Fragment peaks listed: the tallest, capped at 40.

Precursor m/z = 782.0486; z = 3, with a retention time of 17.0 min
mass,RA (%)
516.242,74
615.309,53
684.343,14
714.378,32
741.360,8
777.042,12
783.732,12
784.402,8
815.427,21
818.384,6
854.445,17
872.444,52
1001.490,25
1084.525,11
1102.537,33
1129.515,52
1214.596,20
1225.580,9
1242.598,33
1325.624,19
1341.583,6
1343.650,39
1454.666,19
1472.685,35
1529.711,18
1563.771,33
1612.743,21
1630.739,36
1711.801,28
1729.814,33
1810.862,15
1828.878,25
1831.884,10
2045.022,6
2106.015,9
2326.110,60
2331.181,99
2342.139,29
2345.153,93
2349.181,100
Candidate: SRQPSGAGLC(cam)DITEGTVVPEDR
Confidence: 99%
Modifications: carbamidomethylation on C10; Molecular formula: C95H158N30O37S; Calculated monoisotopic mass: 2343.1125 Da; Bonds covered: 11 of 21; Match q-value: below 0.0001; Residues the ladder does not order: S1-A7, C10-D11, P19-R22
Marked peaks: 516.242 [y4], 615.309 [y5 +V], 714.378 [y6 +V], 815.427 [y7 +T], 872.444 [y8 +G], 1001.490 [y9 +E], 1102.537 [y10 +T], 684.343 [b7], 741.360 [b8 +G], 854.445 [b9 +L], 1129.515 [b11 +C(cam)D], 1242.598 [b12 +I], 1343.650 [b13 +T], 1472.685 [b14 +E], 1529.711 [b15 +G], 1630.739 [b16 +T], 1729.814 [b17 +V], 1828.878 [b18 +V], 1084.525 [y10-H2O], 1225.580 [b12-NH3], 1325.624 [b13-H2O], 1454.666 [b14-H2O], 1612.743 [b16-H2O], 1711.801 [b17-H2O], 1810.862 [b18-H2O], 1214.596 [a12]

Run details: The sample originates from Mus musculus. Camk2a+ excitatory neurons in mice were labelled in vivo with a cell-type-specific BONCAT tool (mutant PheRS expressed under Camk2a-Cre), brain regions were dissected, and labelled nascent proteins were enriched and analysed by LC-MS. These runs compare cortex from a BONCAT transgenic mouse with a wild-type background control to identify labelled neuronal proteins. Sample conditions: extract: BONCAT-labelled protein enrichment (DBCO beads). Protein cleavage by trypsin. Run on timsTOF Pro.